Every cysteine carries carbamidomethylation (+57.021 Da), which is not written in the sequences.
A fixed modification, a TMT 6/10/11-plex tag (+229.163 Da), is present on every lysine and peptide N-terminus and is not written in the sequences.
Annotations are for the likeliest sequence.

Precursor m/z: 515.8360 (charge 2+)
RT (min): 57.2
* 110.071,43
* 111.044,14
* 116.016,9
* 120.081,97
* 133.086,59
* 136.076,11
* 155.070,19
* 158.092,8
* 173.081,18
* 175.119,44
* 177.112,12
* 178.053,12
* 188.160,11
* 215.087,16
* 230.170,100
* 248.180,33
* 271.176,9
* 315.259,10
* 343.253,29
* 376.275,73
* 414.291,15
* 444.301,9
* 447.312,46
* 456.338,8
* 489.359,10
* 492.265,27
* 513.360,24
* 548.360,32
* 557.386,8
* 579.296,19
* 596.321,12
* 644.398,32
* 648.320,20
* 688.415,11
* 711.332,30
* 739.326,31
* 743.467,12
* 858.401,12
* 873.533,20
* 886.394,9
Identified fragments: 175.12 [y1 +R] | 688.42 [y6] | 343.25 [b1 +L] | 414.29 [b2 +A] | 513.36 [b3 +V] | 644.40 [b4 +M] | 743.47 [b5 +V] | 158.09 [y1-NH3] | 271.18 [y2-NH3] | 315.26 [a1] | 230.17 [intact tag]
Proposed sequence: LAVMVLR
Assignment confidence: near certain
Mods: only the fixed ones; Molecular formula: C44[13C]4H88N11[15N]O10S; Precursor mass error: +0.3 ppm; Share of listed intensity explained: 29%; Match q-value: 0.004; Measured neutral mass: 1029.657 Da; Order taken from the database: none

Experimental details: Peptides were produced with trypsin as the protease.